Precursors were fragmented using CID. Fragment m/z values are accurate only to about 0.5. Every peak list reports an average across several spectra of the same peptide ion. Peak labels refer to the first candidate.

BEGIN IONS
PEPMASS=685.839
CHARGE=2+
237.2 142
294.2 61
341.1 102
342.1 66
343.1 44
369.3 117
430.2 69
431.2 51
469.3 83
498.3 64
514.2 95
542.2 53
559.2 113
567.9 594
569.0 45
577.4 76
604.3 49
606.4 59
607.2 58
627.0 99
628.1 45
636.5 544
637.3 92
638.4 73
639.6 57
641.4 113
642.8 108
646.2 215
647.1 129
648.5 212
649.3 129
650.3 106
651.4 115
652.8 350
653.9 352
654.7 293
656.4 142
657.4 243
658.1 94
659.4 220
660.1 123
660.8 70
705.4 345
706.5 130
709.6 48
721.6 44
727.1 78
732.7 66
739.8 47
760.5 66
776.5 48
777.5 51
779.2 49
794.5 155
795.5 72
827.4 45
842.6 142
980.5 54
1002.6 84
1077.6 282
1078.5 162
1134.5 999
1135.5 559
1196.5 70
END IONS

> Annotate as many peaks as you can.
369.3 y3 +GHR, 498.3 y4 +E, 794.5 y7 +QPA, 980.5 y8 +W, 1077.6 y9 +P, 1134.5 y10 +G, 567.9 y10 2+, 636.5 y11 2+ +H, 237.2 b2 +VH, 577.4 b5 +GPW, 705.4 b6 +Q, 1002.6 b9 +PAE, 1196.5 b11 +GH, 776.5 y7-H2O, 777.5 y7-NH3, 706.5 b6 isotope, 795.5 y7 isotope, 1078.5 y9 isotope, 1135.5 y10 isotope

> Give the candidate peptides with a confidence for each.
VHGPWQPAEGHR - firm, 99%

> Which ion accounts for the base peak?
m/z 1134.5 is identified as y10, representing the last 10 residues (GPWQPAEGHR), charge 1+.

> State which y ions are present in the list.
y3, y4, y7, y8, y9, y10 and y11.

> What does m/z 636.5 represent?
Assignment for m/z 636.5: y11 2+, i.e. the last 11 residues (HGPWQPAEGHR), charge 2+.

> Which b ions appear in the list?
b2, b5, b6, b9 and b11.